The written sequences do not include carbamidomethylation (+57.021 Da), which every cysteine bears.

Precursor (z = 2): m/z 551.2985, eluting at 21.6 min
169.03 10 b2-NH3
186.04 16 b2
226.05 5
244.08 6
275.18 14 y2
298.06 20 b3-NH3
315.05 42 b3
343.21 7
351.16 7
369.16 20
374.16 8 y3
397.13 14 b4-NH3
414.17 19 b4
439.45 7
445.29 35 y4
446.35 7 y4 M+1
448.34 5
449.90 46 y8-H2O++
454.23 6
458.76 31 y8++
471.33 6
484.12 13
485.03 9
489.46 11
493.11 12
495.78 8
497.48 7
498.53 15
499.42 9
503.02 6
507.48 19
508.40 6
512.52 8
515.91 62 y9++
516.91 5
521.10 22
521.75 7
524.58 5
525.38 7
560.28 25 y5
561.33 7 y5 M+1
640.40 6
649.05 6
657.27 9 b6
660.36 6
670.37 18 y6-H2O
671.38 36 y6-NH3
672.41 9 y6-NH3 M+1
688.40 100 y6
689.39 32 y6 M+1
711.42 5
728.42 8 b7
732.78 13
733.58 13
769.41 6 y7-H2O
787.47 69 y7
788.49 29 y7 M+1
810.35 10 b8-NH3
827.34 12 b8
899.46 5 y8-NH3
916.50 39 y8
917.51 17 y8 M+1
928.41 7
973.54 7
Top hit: ANEVQDAVKK
How sure: near certain, 99%
Mods: none
Share of listed intensity explained: 71%
Bond coverage: 8 of 9
Protein: Small ribosomal subunit protein uS5 (rpsE, Q601J7)
Taxon: Mesomycoplasma hyopneumoniae
Measured neutral mass: 1100.582 Da

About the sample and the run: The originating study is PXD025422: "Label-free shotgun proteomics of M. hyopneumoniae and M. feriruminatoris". The study covers Mesomycoplasma hyopneumoniae 232 and Mycoplasma feriruminatoris. Sample conditions: strain: 232; material: cells; medium: Hayflick medium without glucose with 0.5% sodium pyruvate; time: 48 h growth. Digested with trypsin. Fragment spectra were generated by CID and measured on LTQ Orbitrap Velos. Fragment tolerance: 0.5 m/z.